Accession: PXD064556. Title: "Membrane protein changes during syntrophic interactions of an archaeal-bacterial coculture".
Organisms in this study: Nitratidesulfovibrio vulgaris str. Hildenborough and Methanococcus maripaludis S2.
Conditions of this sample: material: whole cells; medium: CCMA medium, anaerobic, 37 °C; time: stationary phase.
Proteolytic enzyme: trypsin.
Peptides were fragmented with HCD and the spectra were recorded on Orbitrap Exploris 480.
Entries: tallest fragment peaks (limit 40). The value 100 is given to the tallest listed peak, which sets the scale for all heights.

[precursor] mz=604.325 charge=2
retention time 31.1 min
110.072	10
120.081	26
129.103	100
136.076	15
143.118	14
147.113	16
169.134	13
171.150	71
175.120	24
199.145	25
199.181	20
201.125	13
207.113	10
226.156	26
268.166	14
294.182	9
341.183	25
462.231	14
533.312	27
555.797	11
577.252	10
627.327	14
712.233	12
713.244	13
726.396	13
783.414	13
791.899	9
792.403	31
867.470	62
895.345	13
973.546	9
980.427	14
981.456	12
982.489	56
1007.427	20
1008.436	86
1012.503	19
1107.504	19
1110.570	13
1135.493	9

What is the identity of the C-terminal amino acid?
It is lysine (K).

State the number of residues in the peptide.
The peptide has 10 residues.

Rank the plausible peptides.
PKDPFSEIFK
Assignment confidence: high, 99%
Not ruled out: nothing close

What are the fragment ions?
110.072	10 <n/a>
120.081	26 <F immonium>
129.103	100 <y1-H2O>
136.076	15 <n/a>
143.118	14 <n/a>
147.113	16 <y1>
169.134	13 <n/a>
171.150	71 <n/a>
175.120	24 <n/a>
199.145	25 <n/a>
199.181	20 <n/a>
201.125	13 <n/a>
207.113	10 <n/a>
226.156	26 <b2>
268.166	14 <n/a>
294.182	9 <y2>
341.183	25 <b3>
462.231	14 <n/a>
533.312	27 <n/a>
555.797	11 <y9++>
577.252	10 <n/a>
627.327	14 <n/a>
712.233	12 <n/a>
713.244	13 <n/a>
726.396	13 <n/a>
783.414	13 <n/a>
791.899	9 <n/a>
792.403	31 <n/a>
867.470	62 <y7>
895.345	13 <n/a>
973.546	9 <n/a>
980.427	14 <n/a>
981.456	12 <n/a>
982.489	56 <y8>
1007.427	20 <n/a>
1008.436	86 <n/a>
1012.503	19 <n/a>
1107.504	19 <n/a>
1110.570	13 <n/a>
1135.493	9 <n/a>